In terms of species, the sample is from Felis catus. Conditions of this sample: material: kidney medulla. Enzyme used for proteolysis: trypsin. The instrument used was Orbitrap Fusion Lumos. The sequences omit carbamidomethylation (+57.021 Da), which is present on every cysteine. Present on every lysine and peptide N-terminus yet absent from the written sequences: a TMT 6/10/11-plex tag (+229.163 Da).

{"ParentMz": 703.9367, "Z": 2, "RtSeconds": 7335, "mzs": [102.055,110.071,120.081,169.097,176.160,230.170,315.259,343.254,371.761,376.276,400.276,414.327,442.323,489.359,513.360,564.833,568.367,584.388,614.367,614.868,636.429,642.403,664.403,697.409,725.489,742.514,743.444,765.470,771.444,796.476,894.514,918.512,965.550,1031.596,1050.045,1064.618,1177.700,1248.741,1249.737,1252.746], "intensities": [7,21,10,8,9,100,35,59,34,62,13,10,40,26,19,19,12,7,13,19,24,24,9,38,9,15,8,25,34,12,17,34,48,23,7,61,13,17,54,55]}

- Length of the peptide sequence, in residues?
  A total of 8 residues.

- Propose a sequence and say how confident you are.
  - IVAEEFLK	0.99

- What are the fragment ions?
  Imm-E 102.055, Imm-F 120.081, intact tag 230.170, a1 315.259, b1 343.254, y1 376.276, a2 414.327, b2 442.323, y2 489.359, b3 513.360, y3 636.429, b4 642.403, y4 765.470, b5 771.444, y5 894.514, b6 918.512, y6 965.550, b7 1031.596, y7 1064.618

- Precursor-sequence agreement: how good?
  Expected m/z 703.9366; deviation +0.1 ppm.

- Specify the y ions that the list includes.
  y1, y2, y3, y4, y5, y6 and y7.